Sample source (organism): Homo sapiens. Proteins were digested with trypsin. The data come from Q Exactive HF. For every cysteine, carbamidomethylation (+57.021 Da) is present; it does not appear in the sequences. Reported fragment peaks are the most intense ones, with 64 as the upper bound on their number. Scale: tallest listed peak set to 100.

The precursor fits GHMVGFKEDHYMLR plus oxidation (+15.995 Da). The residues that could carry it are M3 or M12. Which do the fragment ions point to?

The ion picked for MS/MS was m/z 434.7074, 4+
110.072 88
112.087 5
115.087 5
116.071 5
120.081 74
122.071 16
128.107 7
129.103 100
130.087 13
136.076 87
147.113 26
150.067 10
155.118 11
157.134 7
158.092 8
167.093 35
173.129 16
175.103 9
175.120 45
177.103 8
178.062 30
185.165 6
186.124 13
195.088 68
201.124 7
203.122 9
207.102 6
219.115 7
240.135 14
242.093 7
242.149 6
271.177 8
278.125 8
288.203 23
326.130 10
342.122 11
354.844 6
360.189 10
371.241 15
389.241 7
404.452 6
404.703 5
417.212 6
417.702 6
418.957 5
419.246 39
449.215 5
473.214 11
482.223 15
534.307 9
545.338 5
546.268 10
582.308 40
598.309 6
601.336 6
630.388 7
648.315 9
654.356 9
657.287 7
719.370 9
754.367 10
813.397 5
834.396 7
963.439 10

Ion(s) b3 at 342.122, y3 at 419.246 and y4 at 582.308: match for M3, no match for M12. Localized to M3: GHM[Oxidation]VGFKEDHYMLR.

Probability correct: 0.99
Peak annotations: 110.072 [immonium H]; 112.087 [immonium R-NH3]; 120.081 [immonium F]; 136.076 [immonium Y]; 158.092 [y1-NH3]; 167.093 [a2]; 175.120 [y1]; 195.088 [b2]; 271.177 [y2-NH3]; 278.125 [b3-CH4SO]; 288.203 [y2]; 342.122 [b3]; 360.189 [y5++]; 417.702 [y6++]; 419.246 [y3]; 473.214 [y7-H2O++]; 482.223 [y7++]; 546.268 [y8++]; 582.308 [y4]; 648.315 [y10++]; 719.370 [y5]; 834.396 [y6]; 963.439 [y7]